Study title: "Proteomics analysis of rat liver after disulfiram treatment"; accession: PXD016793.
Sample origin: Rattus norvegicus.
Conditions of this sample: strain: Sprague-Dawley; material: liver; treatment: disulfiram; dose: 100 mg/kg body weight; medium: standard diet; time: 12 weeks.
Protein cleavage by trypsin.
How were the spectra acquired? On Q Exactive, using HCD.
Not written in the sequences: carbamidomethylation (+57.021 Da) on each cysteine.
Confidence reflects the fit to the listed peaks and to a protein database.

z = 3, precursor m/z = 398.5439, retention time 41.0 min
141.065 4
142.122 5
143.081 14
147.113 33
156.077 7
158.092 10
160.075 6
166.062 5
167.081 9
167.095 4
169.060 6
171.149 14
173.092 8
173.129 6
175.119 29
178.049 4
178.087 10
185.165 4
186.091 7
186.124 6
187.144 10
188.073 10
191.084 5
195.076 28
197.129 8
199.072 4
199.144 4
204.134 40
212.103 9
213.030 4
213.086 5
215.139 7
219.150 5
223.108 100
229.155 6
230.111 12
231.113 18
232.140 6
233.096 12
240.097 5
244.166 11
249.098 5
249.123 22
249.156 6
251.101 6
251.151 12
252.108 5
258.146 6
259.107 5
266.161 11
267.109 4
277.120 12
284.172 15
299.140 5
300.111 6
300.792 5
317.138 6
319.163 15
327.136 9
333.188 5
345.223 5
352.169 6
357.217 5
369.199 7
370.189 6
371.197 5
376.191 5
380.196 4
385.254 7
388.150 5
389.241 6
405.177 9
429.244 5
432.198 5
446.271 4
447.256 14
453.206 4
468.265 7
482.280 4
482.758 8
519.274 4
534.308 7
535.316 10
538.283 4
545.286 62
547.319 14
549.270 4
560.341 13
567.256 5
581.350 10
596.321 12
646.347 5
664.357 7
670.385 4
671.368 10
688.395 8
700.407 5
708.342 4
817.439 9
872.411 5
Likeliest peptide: TQFEQLKDGK, 0.99
PTMs: none
Theoretical neutral mass: 1192.6088 Da
Cleavages seen: 8 of 9
Neutral mass: 1192.610 Da
Peak annotations:
mz,ion
147.11,y1
186.12,y2-18
204.13,y2
212.10,b2-18
213.09,b2-17
230.11,b2
319.16,y3
429.24,y4-18
447.26,y4
482.76,y8(2+)
538.28,y9-17(2+)
560.34,y5
670.39,y6-18
671.37,y6-17
688.40,y6
817.44,y7